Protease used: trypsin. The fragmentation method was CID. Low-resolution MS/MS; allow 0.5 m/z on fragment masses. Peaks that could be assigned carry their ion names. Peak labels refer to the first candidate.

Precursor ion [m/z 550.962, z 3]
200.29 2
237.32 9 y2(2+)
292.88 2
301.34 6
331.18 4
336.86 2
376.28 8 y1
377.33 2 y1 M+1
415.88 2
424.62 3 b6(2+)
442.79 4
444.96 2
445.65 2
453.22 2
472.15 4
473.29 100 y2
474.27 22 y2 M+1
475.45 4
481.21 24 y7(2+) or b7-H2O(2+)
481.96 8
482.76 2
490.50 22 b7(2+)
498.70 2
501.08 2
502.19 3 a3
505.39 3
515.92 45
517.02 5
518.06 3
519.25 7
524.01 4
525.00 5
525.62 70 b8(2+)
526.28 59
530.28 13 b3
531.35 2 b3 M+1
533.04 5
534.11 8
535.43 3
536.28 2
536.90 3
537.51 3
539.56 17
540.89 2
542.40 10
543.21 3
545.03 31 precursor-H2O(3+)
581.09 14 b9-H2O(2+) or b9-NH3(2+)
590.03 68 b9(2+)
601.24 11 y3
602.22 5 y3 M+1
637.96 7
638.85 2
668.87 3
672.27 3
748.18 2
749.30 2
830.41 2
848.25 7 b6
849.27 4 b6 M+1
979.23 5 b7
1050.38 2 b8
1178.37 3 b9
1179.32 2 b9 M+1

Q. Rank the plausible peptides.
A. (+229.16)-SVNC(+57.02)GTMAQPK(+229.16) (very high, 99%)

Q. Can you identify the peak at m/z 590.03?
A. m/z 590.03, ion b9(2+), the first 9 residues (SVNCGTMAQ), charge 2+.

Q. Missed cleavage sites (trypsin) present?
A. It has none.

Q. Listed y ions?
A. y1, y2 and y3.

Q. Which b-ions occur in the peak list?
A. b3, b6, b7, b8 and b9.